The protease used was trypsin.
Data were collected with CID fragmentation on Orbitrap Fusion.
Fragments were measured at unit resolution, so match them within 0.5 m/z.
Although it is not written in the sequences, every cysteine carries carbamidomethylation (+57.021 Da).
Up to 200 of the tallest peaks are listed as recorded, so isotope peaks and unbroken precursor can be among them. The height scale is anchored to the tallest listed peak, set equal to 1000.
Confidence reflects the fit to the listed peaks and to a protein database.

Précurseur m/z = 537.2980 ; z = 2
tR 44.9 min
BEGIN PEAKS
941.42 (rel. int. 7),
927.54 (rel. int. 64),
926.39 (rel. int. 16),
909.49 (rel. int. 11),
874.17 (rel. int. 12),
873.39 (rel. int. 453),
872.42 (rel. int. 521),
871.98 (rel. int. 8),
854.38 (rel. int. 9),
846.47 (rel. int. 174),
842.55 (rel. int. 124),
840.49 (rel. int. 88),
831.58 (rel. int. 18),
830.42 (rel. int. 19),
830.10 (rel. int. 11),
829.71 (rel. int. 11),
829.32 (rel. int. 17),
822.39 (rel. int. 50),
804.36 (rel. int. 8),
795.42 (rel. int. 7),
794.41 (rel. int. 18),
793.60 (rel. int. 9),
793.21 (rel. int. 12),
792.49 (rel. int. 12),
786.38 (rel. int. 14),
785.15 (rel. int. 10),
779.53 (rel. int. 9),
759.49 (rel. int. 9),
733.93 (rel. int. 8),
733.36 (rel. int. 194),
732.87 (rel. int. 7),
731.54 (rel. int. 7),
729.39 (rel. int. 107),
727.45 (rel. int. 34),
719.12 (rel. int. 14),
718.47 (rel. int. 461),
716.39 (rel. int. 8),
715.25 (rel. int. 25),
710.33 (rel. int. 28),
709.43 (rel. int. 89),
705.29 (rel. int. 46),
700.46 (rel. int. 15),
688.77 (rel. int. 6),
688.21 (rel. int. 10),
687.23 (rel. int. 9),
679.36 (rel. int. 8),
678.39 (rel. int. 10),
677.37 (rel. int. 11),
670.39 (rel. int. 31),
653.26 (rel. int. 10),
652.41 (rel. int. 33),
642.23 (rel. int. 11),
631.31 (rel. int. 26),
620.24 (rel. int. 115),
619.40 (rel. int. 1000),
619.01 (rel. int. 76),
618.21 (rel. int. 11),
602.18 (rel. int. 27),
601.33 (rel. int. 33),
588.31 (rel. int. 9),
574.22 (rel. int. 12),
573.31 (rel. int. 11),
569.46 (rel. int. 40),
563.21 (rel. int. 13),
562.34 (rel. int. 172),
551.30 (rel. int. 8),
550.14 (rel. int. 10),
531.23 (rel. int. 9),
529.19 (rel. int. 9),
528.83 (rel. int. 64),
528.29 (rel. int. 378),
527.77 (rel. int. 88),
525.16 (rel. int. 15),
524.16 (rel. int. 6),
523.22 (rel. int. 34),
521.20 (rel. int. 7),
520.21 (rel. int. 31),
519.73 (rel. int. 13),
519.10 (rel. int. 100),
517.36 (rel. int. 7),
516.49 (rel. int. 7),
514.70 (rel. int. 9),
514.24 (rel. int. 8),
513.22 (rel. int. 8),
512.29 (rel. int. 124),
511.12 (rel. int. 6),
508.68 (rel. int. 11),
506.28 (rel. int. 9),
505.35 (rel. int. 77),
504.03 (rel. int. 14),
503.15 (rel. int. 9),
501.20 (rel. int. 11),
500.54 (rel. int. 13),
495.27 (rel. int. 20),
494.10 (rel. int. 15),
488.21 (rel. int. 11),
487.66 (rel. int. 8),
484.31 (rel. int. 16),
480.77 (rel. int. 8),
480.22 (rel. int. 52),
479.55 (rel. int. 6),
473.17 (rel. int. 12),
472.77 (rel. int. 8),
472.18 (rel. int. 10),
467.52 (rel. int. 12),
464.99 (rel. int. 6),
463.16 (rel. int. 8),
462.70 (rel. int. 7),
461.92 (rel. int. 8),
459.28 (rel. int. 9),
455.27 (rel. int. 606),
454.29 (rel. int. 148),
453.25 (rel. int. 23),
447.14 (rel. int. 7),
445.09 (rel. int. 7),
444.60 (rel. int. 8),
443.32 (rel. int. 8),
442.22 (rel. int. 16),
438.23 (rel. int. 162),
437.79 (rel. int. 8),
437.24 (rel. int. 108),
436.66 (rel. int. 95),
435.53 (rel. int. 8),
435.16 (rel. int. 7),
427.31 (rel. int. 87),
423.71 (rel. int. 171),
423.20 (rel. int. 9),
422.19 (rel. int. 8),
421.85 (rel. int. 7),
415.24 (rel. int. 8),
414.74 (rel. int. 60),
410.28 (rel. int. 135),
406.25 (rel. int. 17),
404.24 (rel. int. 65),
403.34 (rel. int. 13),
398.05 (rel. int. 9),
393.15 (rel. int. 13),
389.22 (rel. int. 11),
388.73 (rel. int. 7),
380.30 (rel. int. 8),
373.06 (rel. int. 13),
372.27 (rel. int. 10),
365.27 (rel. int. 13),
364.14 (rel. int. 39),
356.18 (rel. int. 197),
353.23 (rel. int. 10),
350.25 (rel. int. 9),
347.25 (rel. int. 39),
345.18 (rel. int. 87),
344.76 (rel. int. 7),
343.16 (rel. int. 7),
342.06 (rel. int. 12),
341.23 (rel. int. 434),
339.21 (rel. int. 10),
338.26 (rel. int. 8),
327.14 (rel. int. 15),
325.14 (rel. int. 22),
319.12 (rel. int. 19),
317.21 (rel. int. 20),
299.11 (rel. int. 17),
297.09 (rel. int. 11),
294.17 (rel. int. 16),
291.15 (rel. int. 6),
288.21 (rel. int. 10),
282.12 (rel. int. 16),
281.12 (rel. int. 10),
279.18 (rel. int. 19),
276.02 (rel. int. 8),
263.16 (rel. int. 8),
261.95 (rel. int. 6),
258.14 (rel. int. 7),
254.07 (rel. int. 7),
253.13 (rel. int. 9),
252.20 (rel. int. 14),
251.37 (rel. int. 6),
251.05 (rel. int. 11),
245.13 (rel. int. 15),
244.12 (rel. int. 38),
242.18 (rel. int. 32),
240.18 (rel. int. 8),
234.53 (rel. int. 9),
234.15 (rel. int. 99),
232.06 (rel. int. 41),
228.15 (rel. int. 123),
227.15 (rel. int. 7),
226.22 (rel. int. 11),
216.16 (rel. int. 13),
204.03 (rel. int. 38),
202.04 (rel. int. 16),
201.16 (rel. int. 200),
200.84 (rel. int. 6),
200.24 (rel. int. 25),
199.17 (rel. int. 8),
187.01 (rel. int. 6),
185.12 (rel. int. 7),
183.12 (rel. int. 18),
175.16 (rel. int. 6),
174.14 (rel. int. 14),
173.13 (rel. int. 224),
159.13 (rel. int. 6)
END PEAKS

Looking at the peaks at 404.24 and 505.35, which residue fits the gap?
The difference is 101.11, which corresponds to threonine (T), residue mass 101.05.

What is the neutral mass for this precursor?
With 1.00728 as the proton mass, (m/z − 1.00728) × 2 = 1072.581 Da.

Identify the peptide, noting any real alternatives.
GGIQVGGTGLSK (confidence 99%)

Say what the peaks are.
200.24 = a3, 228.15 = b3, 234.15 = y2, 347.25 = y3, 356.18 = b4, 404.24 = y4, 423.71 = y9++, 427.31 = a5, 437.24 = b5-H2O, 438.23 = b5-NH3, 455.27 = b5, 495.27 = b6-NH3, 505.35 = y5, 506.28 = y5 isotope, 512.29 = b6, 513.22 = b6 isotope, 528.29 = prec-H2O++, 562.34 = y6, 563.21 = y6 isotope, 569.46 = b7, 601.33 = y7-H2O, 619.40 = y7, 620.24 = y7 isotope, 652.41 = b8-H2O, 653.26 = b8-H2O isotope, 670.39 = b8, 709.43 = b9-H2O, 718.47 = y8, 727.45 = b9, 822.39 = b10-H2O, 840.49 = b10, 846.47 = y9, 927.54 = b11